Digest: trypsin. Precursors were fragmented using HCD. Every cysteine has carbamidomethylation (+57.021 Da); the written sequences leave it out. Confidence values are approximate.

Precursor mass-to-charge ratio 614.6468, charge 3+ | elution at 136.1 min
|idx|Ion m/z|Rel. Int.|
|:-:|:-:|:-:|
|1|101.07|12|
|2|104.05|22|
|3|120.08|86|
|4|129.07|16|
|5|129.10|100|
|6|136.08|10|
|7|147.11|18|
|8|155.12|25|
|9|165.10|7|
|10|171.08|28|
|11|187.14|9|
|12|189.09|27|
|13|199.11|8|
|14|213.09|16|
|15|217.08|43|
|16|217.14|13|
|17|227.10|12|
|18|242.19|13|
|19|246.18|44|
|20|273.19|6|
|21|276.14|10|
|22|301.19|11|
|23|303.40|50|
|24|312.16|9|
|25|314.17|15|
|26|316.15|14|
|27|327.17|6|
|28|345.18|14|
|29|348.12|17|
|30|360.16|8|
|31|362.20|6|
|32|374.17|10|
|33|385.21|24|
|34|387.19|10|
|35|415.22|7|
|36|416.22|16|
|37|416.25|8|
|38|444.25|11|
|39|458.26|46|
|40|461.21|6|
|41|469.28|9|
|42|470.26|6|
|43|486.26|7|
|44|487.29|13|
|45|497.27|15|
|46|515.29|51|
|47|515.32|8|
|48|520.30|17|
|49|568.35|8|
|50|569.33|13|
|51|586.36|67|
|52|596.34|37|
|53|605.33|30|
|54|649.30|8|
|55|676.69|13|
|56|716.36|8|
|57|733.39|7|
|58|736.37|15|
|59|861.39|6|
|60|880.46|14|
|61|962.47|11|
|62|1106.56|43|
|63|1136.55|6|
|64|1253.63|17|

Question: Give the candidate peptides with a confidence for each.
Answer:
- TDMLKFPEFQFPDVK - almost certain

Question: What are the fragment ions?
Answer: 147.11 -> y(1); 246.18 -> y(2); 458.26 -> y(4); 605.33 -> y(5); 733.39 -> y(6); 880.46 -> y(7); 1106.56 -> y(9); 1253.63 -> y(10); 217.08 -> b(2); 348.12 -> b(3); 461.21 -> b(4); 736.37 -> b(6); 962.47 -> b(8); 129.10 -> y(1)-H2O; 716.36 -> y(6)-NH3; 189.09 -> a(2); 312.16 -> int PDV; 360.16 -> int DML; 374.17 -> int FPE; 520.30 -> int MLKF; 649.30 -> int PEFQF; 101.07 -> immonium Q; 104.05 -> immonium M; 120.08 -> immonium F